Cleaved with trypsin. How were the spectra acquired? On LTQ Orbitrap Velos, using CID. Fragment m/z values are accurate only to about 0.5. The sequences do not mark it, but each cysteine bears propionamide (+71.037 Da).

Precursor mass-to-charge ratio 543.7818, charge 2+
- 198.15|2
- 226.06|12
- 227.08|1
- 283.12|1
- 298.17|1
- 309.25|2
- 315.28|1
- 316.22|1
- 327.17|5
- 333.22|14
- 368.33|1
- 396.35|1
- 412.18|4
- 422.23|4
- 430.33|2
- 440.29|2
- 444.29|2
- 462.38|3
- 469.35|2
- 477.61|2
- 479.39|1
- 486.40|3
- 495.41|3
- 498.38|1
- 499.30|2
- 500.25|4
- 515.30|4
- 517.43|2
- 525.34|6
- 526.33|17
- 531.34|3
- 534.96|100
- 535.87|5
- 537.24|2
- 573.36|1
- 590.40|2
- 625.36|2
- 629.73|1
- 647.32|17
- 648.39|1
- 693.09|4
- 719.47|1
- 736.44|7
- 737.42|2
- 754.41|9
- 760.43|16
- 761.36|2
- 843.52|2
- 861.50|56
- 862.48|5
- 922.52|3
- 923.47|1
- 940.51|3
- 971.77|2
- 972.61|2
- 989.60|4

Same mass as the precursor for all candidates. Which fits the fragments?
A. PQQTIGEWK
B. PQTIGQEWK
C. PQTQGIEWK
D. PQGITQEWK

B, PQTIGQEWK.

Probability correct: 99%
Ions assigned: parent-H2O(2+) (534.96), y7 (861.50), y5 (647.32), y6 (760.43), y2 (333.22), b2 (226.06), b7 (754.41), b7-H2O (736.44), y7+i (862.48), b3 (327.17), y8 (989.60), b4-H2O (422.23), y3 (462.38), b8 (940.51), b8-H2O (922.52), y8(2+) (495.41), y3-H2O (444.29), y8-NH3 (972.61), b4 (440.29), y6+i (761.36), y5+i (648.39)